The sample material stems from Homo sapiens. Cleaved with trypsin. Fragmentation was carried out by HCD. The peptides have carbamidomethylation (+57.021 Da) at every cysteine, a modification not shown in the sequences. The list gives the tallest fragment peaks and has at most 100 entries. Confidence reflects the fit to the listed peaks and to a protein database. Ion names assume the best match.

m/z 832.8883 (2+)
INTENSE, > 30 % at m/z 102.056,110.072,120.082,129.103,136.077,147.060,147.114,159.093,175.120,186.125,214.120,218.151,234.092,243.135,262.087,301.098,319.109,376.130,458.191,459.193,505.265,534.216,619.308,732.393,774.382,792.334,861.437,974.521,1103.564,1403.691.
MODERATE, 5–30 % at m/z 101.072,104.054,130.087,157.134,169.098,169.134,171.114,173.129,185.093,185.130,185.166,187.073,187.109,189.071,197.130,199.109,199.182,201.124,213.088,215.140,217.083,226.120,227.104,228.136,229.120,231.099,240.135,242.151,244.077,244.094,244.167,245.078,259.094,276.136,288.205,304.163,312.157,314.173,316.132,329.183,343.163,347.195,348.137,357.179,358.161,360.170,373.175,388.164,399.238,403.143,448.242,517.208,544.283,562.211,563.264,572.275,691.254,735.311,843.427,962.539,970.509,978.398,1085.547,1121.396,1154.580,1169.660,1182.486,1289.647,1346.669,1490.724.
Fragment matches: 102.056 = immonium E; 104.054 = immonium M; 129.103 = y_1-H2O; 130.087 = y_1-NH3; 147.060 = a_1; 147.114 = y_1; 159.093 = immonium W; 201.124 = y_2-NH3; 213.088 = internal TE-H2O; 215.140 = internal EL-CO; 218.151 = y_2; 228.136 = internal LN; 231.099 = internal TE; 234.092 = a_2; 243.135 = internal EL; 244.077 = b_2-H2O; 262.087 = b_2; 301.098 = b_3-H2O; 316.132 = internal WE; 319.109 = b_3; 329.183 = y_3-H2O; 347.195 = y_3; 348.137 = a_4; 357.179 = internal ELN; 376.130 = b_4; 388.164 = internal SGGW; 448.242 = y_4; 505.265 = y_5; 534.216 = a_5; 562.211 = b_5; 619.308 = y_6; 691.254 = b_6; 732.393 = y_7; 843.427 = y_8-H2O; 861.437 = y_8; 974.521 = y_9; 1085.547 = y_10-H2O; 1103.564 = y_10; 1289.647 = y_11; 1346.669 = y_12; 1403.691 = y_13; 1490.724 = y_14
Peptide call: (+43.01)-MSGGWELELNGTEAK
Certainty: confident, 99%
Alternative assignments: n/a
Modifications: carbamylation on the N-terminus; Elemental formula: C70H109N19O26S; Precursor error: +6.5 ppm; Taxon: Homo sapiens